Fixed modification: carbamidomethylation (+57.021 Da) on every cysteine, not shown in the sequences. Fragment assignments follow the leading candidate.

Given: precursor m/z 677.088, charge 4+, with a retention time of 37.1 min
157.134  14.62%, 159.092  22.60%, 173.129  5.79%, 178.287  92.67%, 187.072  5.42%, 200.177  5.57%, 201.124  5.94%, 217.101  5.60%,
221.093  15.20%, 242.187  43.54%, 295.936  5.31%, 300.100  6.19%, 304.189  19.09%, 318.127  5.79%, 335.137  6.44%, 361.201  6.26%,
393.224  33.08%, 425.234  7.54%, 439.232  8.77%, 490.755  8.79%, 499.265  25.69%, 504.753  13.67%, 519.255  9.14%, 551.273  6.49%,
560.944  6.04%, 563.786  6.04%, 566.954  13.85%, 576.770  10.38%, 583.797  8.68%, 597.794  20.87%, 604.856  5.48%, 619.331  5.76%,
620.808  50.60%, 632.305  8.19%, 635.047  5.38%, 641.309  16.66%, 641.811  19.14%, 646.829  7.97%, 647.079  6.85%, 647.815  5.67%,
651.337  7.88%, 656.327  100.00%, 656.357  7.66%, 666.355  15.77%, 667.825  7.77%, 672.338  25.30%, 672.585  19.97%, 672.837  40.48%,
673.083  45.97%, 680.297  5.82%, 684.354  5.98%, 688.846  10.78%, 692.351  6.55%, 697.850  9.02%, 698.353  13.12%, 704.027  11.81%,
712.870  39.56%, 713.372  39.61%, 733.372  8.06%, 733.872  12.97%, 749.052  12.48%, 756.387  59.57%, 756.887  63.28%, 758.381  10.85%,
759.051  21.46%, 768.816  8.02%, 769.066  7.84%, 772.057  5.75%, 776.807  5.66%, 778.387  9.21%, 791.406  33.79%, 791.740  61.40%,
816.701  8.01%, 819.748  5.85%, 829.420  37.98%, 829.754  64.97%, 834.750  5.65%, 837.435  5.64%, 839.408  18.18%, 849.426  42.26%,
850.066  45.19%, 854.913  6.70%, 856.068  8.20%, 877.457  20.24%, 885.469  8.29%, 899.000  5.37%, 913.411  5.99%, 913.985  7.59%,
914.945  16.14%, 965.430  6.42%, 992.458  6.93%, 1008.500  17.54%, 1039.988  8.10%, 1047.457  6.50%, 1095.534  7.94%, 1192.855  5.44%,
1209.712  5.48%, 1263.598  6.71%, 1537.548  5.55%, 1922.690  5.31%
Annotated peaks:
| m/z | ion |
|---|---|
| 159.09 | W immonium |
| 393.22 | y7++ |
| 439.23 | b8++ |
| 490.76 | y9-NH3++ |
| 499.27 | y9++ |
| 504.75 | b9++ |
| 563.79 | y10++ |
| 597.79 | b10++ |
| 620.81 | y11++ |
| 632.31 | b11-H2O++ |
| 641.31 | b11++ |
| 641.81 | b11++ iso1 |
| 647.82 | y12-NH3++ |
| 656.33 | y12++ |
| 672.59 | parent-H2O++++ |
| 672.84 | parent-NH3++++ |
| 673.08 | parent-NH3++++ iso1 |
| 688.85 | b12-H2O++ |
| 697.85 | b12++ |
| 698.35 | b12++ iso1 |
| 712.87 | y13++ |
| 713.37 | y13++ iso1 |
| 733.37 | b13++ |
| 733.87 | b13++ iso1 |
| 756.39 | y14++ |
| 756.89 | y14++ iso1 |
| 778.39 | b7 |
| 849.43 | y15++ |
| 854.91 | b15++ |
| 877.46 | b8 |
| 914.95 | y16++ |
| 1008.50 | b9 |
| 1263.60 | b11-H2O |
First choice: DKNHPSVVMWSIANEPDTRPQGAR, 0.90
Modifications: none | Chemical formula: C115H181N37O37S | Calculated mass: 2704.3140 Da | Bonds covered: 10 of 23 | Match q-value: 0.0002 | Order not fixed by the main ion series: D1-V7, P16-D17, T18-R24

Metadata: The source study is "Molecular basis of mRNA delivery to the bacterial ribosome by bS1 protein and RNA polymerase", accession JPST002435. The sample analysed here came from Escherichia coli. The protein sample was treated with trypsin for digestion. Run on Orbitrap Fusion Lumos, fragmented with HCD.